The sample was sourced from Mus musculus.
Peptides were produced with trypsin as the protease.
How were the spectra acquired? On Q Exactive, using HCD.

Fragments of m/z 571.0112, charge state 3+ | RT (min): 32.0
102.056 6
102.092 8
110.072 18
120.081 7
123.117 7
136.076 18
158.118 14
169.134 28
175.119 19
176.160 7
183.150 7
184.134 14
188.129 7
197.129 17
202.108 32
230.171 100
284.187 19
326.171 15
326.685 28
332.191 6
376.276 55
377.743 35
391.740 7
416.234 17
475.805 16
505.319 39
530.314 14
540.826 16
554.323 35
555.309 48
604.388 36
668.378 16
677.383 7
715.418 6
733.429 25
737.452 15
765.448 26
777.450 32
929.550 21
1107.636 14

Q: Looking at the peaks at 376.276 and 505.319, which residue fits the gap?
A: Observed 129.043, residue mass 129.043, matched to glutamate (E).

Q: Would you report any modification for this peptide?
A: Affirmative: a TMT 6/10/11-plex tag on the N-terminus and a TMT 6/10/11-plex tag on K11.

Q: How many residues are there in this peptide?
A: 11 residues long.

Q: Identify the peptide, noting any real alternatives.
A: {"(+229.16)-GERPLPVEVEK(+229.16)": "very high, 99%"}

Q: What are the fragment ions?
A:
mz,ion
102.056,E immonium
169.134,int. PV-CO
197.129,int. PV
230.171,whole tag
326.171,int. PVE
326.685,b(4)-NH3++
376.276,y(1)
391.740,b(5)++
416.234,b(2)
505.319,y(2)
554.323,b(8)++
555.309,b(3)-NH3
604.388,y(3)
668.378,b(10)++
715.418,y(4)-H2O
733.429,y(4)
765.448,b(5)-NH3
929.550,y(6)
1107.636,b(8)

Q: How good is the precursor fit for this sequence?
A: theoretical_mz=571.0100; error=+2.1 ppm.